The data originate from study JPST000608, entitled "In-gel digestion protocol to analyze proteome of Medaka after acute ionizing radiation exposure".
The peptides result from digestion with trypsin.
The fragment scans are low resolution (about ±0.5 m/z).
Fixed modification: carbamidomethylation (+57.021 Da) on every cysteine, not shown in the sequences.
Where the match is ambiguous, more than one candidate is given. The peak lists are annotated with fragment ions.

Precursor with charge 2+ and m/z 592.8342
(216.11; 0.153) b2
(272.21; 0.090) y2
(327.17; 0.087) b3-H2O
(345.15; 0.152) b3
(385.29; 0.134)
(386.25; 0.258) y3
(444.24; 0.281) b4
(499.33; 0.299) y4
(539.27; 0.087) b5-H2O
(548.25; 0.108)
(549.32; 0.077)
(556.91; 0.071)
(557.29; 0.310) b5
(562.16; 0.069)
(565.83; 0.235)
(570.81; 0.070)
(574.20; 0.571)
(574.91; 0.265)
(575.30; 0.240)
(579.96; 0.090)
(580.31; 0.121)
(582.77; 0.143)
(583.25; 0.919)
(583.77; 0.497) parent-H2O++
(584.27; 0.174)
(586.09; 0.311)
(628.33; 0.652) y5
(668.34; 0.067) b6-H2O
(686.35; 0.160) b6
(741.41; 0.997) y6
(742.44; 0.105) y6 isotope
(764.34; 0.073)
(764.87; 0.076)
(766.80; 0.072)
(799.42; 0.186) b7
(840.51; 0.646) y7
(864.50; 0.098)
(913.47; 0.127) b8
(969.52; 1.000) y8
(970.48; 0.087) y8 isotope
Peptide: SKEVLEINPR
Assignment confidence: 99%
Chemical formula: C51H89N15O17 | Precursor mass error: -1.9 ppm | Intensity explained: 61% | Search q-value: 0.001 | Order taken from the database: S1-K2, P9-R10